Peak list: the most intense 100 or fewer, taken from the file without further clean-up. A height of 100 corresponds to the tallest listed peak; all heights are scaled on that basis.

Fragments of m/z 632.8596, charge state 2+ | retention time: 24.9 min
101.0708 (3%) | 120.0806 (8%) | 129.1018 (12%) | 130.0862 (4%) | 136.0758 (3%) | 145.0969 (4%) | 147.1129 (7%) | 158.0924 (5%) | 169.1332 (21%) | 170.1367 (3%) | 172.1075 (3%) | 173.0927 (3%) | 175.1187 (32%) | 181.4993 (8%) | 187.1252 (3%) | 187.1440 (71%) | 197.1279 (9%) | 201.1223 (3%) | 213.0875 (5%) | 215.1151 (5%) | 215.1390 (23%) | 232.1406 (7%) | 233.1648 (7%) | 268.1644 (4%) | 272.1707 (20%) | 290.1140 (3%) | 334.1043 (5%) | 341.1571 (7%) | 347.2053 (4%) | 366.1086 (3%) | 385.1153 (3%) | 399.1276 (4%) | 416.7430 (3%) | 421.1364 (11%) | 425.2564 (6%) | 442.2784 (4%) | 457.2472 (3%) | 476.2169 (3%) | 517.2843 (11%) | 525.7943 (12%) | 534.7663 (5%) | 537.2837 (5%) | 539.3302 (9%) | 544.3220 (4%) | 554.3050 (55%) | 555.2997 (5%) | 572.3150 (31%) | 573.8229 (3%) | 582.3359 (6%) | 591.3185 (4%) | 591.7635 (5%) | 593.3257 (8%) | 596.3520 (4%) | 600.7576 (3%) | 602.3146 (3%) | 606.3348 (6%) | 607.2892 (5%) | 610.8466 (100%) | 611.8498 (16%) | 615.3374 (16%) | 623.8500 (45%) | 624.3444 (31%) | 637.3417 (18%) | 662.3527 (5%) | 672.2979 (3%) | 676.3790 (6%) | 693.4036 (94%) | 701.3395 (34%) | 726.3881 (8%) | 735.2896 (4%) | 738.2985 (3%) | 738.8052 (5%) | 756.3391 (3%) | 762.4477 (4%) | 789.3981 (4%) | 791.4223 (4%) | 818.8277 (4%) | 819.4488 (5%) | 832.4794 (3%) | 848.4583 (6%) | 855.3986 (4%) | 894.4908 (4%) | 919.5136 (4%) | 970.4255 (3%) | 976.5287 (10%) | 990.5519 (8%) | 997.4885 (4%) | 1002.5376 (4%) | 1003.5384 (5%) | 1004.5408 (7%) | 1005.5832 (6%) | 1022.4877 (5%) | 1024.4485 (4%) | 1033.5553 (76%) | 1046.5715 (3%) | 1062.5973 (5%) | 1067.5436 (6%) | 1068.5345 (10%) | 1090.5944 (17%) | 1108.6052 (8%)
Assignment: TLGGSRPGPPIGR (firm)
Molecular formula: C54H93N19O16
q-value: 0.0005
Protein: Plastid-lipid-associated protein 6 (KIW84_063637, A0A9D5A532)
Protein positions: 139-151
Observed mass: 1263.705 Da
Order not shown by the fragments: G3-S5, P10-I11
Ions assigned:
693.4036 y(7)+
1033.5553 y(11)-NH3+
187.1440 a(2)+
554.3050 b(6)-H2O+
623.8500 precursor-H2O++
175.1187 y(1)+
572.3150 b(6)+
215.1390 b(2)+
1090.5944 b(12)+
525.7943 y(11)++
976.5287 y(10)-NH3+
539.3302 y(5)+
197.1279 b(2)-H2O+
726.3881 b(8)+
232.1406 y(2)+
676.3790 y(7)-NH3+
582.3359 y(12)++
425.2564 y(8)++
215.1151 y(2)-NH3+
158.0924 y(1)-NH3+
919.5136 y(9)-NH3+
347.2053 y(7)++
544.3220 a(6)+
442.2784 y(4)+
596.3520 y(6)+
268.1644 int. PIG
416.7430 y(8)-NH3++
573.8229 y(12)-NH3++
832.4794 y(8)-NH3+

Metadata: The analysed material came from Lathyrus oleraceus. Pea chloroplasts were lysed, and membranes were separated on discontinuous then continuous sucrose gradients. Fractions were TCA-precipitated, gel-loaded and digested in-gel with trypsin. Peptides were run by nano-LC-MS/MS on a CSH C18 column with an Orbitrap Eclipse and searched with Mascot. Experimental condition: material: chloroplast membrane fraction; extract: sucrose gradient membrane fraction, in-gel tryptic digest. Peptides were produced with trypsin as the protease. The experiment used Orbitrap Eclipse as its mass spectrometer.